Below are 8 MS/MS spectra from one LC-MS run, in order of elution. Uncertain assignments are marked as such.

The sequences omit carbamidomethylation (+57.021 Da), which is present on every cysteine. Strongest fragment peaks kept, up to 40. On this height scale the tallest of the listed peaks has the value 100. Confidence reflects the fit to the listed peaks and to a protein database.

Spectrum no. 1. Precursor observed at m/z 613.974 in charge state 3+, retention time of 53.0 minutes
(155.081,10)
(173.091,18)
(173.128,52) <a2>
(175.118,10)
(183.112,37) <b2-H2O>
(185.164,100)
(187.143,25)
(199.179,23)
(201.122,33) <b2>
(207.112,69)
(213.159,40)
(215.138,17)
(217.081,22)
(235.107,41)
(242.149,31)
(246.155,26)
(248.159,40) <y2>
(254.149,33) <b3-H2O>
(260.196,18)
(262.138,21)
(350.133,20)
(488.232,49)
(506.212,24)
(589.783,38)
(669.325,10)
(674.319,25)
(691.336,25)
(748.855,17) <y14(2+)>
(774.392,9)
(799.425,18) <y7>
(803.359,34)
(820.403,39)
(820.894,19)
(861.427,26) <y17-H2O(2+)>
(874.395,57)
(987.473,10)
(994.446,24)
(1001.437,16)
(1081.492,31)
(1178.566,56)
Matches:
1. VTAAGMGESHVHDVSITK with an M+1 precursor, probability 0.60
2. something else, probability 0.40

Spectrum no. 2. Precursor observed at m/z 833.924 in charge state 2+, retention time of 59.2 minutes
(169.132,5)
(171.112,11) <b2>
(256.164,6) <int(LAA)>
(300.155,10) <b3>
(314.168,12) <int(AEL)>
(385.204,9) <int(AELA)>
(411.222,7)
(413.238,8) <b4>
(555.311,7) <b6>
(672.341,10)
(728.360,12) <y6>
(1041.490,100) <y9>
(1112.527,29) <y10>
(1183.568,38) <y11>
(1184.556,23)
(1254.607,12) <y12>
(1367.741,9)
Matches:
1. VAELAAAPTDNPEVNR, probability 0.90
PTMs: none
Calculated mass: 1665.8322 Da
Bond coverage: 7 of 15
Peptide ends: one end was not made by the enzyme
Residues the ladder does not order: V1-A2, P8-D10, N11-R16

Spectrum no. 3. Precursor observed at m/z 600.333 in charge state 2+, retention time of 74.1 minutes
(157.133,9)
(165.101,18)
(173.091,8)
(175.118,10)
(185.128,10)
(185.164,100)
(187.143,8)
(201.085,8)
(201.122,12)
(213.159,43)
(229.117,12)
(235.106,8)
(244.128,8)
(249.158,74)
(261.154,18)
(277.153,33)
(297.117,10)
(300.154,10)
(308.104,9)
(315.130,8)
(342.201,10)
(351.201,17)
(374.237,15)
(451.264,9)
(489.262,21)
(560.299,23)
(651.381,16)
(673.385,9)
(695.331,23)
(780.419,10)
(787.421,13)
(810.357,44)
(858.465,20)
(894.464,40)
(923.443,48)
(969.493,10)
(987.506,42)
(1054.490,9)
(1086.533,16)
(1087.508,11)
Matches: unknown

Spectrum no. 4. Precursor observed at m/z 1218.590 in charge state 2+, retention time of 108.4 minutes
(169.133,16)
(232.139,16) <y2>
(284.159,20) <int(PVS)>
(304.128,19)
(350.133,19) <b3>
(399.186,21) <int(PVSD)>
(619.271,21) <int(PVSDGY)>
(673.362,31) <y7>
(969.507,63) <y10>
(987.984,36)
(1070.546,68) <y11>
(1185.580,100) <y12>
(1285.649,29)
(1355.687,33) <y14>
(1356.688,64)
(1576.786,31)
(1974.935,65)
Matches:
1. EYGLPVSDGYAVDTPQAAVEAAGR, probability 0.90
PTMs: none
Calculated mass: 2435.1605 Da
Bond coverage: 7 of 23
Residues the ladder does not order: E1-G3, L4-Y10, A11-V12, P15-A17, A18-A22, G23-R24

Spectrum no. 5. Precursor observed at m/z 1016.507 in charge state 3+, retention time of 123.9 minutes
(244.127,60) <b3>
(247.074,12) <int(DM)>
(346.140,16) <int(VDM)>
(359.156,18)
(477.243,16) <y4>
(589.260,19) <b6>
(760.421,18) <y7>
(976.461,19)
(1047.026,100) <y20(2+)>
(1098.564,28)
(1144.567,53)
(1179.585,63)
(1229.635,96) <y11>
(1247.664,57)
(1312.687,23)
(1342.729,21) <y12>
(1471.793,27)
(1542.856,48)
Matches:
1. SGVVDMVYTPGSFYAGALPEKDALVTSNR with an M+3 precursor, probability 0.90
PTMs: none
Calculated mass: 3043.4961 Da
Bond coverage: 7 of 28
Residues the ladder does not order: S1-V3, V4-M6, V7-T9, P10-A17, P19-D22, A23-V25, T26-R29

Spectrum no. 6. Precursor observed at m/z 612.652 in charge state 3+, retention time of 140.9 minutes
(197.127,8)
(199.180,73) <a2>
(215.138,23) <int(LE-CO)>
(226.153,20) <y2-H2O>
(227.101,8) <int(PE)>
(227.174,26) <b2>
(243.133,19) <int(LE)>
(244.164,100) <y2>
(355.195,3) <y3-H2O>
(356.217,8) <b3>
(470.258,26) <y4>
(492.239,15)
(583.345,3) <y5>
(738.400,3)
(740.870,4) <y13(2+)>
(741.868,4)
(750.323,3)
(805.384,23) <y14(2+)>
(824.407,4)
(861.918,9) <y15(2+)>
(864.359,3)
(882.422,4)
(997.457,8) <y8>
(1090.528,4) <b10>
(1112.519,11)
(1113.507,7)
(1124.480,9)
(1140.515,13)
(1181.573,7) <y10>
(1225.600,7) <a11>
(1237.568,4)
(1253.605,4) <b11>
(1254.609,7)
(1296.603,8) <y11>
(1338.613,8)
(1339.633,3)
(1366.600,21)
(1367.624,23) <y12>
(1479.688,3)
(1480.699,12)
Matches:
1. ILELADALDNYIPEPK + a sodium ion in place of a proton (+21.982 Da) (site open), probability 0.90

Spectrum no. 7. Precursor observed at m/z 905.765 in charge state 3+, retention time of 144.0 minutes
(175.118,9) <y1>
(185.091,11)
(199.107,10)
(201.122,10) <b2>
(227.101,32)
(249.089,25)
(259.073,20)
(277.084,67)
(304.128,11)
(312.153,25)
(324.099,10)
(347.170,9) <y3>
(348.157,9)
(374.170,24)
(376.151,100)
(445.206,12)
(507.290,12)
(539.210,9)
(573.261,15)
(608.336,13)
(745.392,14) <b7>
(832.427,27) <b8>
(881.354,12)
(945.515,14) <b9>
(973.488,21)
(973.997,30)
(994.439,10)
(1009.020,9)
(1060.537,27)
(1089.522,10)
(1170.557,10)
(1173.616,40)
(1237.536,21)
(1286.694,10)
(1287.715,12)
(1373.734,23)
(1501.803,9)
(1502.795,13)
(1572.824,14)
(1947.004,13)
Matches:
1. SISRFPGSLKEASSNAASHPNDDDGR, probability 0.30
2. ECENQLLAVHQTALLDKEETGCR with an M+1 precursor, probability 0.10
3. something else, probability 0.60
Different peptides fit this precursor.

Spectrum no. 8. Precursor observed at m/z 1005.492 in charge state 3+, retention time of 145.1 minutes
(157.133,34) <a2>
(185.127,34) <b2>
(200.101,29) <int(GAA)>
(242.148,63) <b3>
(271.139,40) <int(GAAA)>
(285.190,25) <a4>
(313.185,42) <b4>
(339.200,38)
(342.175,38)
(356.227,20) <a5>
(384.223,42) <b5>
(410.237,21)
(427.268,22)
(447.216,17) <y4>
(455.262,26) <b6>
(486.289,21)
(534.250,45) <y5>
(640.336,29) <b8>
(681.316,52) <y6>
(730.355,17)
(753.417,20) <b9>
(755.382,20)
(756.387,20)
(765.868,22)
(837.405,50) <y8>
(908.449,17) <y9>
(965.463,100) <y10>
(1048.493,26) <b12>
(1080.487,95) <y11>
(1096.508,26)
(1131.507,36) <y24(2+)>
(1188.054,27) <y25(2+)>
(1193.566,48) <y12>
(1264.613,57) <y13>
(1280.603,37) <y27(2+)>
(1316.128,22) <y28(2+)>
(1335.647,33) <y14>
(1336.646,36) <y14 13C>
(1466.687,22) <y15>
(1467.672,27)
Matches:
1. ALGAAAGQIASDLASGTAMAAIDGAGVFSNGEK plus a sodium ion in place of a proton (+21.982 Da), site not determined, probability 0.90

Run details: Digestion: trypsin. Mass spectrometer: Q Exactive.